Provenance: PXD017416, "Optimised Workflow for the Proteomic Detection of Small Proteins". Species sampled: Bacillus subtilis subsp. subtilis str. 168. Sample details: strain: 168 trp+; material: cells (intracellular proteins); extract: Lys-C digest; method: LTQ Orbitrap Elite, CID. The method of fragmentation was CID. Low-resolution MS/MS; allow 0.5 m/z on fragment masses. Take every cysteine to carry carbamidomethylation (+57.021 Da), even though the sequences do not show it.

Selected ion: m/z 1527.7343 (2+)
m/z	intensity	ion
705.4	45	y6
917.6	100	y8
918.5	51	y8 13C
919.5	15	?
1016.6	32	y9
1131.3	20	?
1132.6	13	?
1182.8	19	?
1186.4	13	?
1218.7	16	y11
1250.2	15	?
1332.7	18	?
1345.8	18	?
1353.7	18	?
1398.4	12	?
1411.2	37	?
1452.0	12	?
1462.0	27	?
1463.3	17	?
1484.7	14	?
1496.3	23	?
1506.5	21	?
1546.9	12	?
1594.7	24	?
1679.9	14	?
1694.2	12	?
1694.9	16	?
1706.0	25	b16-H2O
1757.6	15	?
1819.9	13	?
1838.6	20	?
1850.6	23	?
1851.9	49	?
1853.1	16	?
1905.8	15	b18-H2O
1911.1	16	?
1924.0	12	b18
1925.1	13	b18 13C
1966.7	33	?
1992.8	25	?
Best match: VTEEVIYSPADGTVM(+15.99)DLSDVPDPVFSQK
Estimated confidence: strong
Other possibilities: none
Modifications: oxidation on M15
Formula: C134H208N30O49S
Theoretical neutral mass: 3053.4427 Da
Mass error: +3.7 ppm
Matched intensity: 34%
Backbone bonds with an ion: 5 of 27
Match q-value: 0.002
Protein match: Phosphotransferase enzyme IIA component PtsA (ptsA, P50829)
Neutral mass: 3053.454 Da